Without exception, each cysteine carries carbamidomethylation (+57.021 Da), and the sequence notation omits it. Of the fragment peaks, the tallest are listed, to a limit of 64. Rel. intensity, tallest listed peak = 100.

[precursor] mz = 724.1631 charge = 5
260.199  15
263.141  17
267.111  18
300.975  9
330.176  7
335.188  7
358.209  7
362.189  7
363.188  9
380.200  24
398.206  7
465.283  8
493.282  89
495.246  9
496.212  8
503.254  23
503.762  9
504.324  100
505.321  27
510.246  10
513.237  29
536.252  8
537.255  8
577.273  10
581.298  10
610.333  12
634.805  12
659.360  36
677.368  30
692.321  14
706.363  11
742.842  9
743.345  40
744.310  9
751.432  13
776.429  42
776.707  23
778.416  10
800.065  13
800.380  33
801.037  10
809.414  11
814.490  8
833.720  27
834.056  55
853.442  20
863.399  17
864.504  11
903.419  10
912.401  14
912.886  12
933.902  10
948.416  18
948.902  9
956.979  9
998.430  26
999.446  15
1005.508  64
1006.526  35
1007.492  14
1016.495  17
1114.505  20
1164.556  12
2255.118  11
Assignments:
260.199  y2+
504.324  y4+
853.442  y7+
1016.495  y8+
634.805  y10++
692.321  y11++
742.842  y12++
1114.505  y19++
743.345  y19+++
833.720  y22+++
267.111  b2+
380.200  b3+
493.282  b4+
677.368  b6+
776.429  b7+
1005.508  b9+
503.254  b9++
610.333  b11++
362.189  b3-H2O+
659.360  b6-H2O+
330.176  b6-H2O++
465.283  a4+
398.206  int. PSVN
513.237  int. PSVND
834.056  y22+++ iso1
Top hit: HELLPSVNDITAVGPAHFYATN[Deamidated]DHYFSDPFLK
Estimated probability: 0.90
Elemental formula: C168H238N40O50; Theoretical neutral mass: 3615.7310 Da; Precursor error: +13.3 ppm; Protein: Serum paraoxonase/arylesterase 2 (PON2, Q15165); Residues: 160-191; Protein's organism: Homo sapiens; Neutral mass: 3615.779 Da

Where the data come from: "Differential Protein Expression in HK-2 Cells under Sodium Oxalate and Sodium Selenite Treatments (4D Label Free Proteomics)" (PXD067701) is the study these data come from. The sample originates from Homo sapiens. Sample details: strain: HK-2; material: cells; treatment: sodium oxalate. Proteins were cut into peptides with trypsin. Spectra were acquired by HCD fragmentation; the instrument was Q Exactive.